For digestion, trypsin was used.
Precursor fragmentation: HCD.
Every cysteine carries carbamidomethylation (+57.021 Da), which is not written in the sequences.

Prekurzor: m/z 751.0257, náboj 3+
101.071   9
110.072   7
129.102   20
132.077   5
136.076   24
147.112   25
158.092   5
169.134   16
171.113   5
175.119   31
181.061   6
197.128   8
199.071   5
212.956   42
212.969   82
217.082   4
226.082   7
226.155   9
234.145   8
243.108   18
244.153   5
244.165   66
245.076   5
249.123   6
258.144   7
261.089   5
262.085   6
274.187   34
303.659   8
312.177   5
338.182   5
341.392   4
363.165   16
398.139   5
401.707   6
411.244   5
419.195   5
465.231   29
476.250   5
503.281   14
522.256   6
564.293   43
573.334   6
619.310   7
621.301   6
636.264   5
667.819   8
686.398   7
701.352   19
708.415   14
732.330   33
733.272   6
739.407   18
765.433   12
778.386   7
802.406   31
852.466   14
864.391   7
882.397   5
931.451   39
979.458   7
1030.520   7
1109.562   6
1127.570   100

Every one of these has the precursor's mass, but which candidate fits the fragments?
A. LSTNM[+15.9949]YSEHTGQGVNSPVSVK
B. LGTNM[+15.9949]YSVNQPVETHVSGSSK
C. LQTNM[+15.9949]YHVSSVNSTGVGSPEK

B. Matched b and y ions stand at 1 for A, 13 for B and 1 for C.

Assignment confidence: very strong
Assignments: 147.11 is y1, 234.15 is y2, 465.23 is y5, 564.29 is y6, 701.35 is y7, 802.41 is y8, 401.71 is y8 2+, 931.45 is y9, 1030.52 is y10, 1127.57 is y11, 778.39 is y15 2+, 171.11 is b2, 882.40 is b8, 129.10 is y1-H2O, 1109.56 is y11-H2O, 619.31 is y12-H2O 2+, 864.39 is b8-H2O, 244.17 is a3, 169.13 is int. PV-CO, 197.13 is int. PV, 243.11 is int. NQ, 262.09 is int. NM[+15.9949], 338.18 is int. THV, 398.14 is int. M[+15.9949]YS, 101.07 is imm(Q), 110.07 is imm(H), 136.08 is imm(Y)